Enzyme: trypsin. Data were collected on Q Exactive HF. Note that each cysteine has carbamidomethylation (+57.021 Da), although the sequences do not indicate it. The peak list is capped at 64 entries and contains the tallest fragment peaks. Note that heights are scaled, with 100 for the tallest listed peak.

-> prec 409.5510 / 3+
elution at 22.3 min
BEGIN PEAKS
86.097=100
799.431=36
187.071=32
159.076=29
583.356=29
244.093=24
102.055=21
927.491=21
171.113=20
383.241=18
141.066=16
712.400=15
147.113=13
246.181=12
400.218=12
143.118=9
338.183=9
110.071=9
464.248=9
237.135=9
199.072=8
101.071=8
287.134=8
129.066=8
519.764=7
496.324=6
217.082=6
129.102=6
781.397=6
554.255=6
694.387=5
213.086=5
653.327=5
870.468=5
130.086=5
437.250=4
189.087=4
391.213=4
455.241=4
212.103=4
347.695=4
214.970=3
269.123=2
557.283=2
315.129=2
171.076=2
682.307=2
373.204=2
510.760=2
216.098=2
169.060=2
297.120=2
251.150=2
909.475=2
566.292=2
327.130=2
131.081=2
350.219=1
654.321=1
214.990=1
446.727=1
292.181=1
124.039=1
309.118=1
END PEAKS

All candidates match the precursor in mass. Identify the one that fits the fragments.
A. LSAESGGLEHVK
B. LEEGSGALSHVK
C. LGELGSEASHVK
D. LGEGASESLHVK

(D)

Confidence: 0.99
Assigned peaks: imm(L/I) = 86.097; int GA-28 = 101.071; imm(E) = 102.055; imm(H) = 110.071; int GA = 129.066; y1-18 = 129.102; y1-17 = 130.086; int AS-28 = 131.081; int AS-18 = 141.066; a2 = 143.118; y1 = 147.113; int AS = 159.076; int GE-18 = 169.060; b2 = 171.113; int GE = 187.071; int SE-28 = 189.087; int SE-18 = 199.072; int GAS = 216.098; int SE = 217.082; int HV = 237.135; int GEG = 244.093; y2 = 246.181; int LH = 251.150; y5^2 = 292.181; int GEGA = 315.129; int SLH = 338.183; y6-18^2 = 347.695; int LHV = 350.219; y3 = 383.241; y7-18^2 = 391.213; y7^2 = 400.218; int SLHV = 437.250; y9-18^2 = 455.241; y9^2 = 464.248; y4 = 496.324; y10-18^2 = 519.764; y11^2 = 557.283; y5 = 583.356; y6-18 = 694.387; y6 = 712.400; y7 = 799.431; y8 = 870.468; y9-18 = 909.475; y9 = 927.491